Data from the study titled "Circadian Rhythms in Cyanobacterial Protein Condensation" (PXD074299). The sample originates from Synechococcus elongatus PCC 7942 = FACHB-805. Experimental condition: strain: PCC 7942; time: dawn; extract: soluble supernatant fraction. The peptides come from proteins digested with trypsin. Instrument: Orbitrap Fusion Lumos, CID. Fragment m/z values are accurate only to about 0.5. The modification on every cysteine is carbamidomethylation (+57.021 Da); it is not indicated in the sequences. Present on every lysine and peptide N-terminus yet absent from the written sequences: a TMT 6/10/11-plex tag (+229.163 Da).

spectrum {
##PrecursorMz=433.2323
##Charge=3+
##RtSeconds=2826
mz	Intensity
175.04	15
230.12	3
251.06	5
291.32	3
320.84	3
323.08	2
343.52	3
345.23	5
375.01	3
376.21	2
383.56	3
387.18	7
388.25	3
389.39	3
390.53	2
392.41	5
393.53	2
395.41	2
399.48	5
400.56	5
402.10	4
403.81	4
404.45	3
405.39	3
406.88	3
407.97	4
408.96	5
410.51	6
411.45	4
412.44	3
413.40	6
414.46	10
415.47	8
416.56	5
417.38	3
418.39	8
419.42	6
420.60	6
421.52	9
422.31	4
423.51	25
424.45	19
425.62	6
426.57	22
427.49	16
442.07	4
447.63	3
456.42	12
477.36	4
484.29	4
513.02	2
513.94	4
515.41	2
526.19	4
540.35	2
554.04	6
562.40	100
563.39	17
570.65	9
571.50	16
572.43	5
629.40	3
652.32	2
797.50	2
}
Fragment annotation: y1+ +R 175.04; y3+ +PD 387.18; y5+ +NQ 629.40; y7+ +PA 797.50; b1+ +D 345.23; b6++ 456.42; b8++ +PD 562.40
ID: DRPANQPDR
How sure: confident
Next best: none in contention
Modified residues: only the fixed ones; Chemical formula: C50[13C]4H89N18[15N]O18; Mass error: +1.0 ppm; Share of listed intensity explained: 30%; Bond coverage: 5 of 8; Observed mass: 1296.675 Da